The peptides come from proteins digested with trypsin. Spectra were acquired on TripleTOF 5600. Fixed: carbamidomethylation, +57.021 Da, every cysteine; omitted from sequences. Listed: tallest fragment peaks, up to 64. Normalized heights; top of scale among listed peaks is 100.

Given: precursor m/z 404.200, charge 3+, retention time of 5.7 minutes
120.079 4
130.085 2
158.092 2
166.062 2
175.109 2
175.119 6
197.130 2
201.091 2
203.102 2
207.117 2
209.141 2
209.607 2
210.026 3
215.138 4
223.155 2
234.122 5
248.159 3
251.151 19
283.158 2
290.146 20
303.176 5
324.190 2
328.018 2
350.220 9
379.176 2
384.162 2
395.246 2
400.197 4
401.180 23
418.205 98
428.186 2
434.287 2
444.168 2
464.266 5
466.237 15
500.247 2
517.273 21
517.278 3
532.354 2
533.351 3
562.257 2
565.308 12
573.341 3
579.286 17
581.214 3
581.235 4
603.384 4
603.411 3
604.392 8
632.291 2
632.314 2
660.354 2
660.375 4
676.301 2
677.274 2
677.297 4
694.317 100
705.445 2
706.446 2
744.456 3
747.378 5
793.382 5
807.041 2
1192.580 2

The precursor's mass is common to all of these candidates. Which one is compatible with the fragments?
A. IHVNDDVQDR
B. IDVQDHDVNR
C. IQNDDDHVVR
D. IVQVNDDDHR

The answer is IHVNDDVQDR, option A.

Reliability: 0.99
What each peak is: 175.12 y1 +R, 290.15 y2 +D, 418.21 y3 +Q, 209.61 y3^2, 517.27 y4 +V, 632.29 y5 +D, 251.15 b2 +IH, 350.22 b3 +V, 464.27 b4 +N, 579.29 b5 +D, 694.32 b6 +D, 793.38 b7 +V, 158.09 y1-NH3, 400.20 y3-H2O, 401.18 y3-NH3, 201.09 y3-NH3^2, 500.25 y4-NH3, 562.26 b5-NH3, 676.30 b6-H2O, 677.30 b6-NH3, 223.16 a2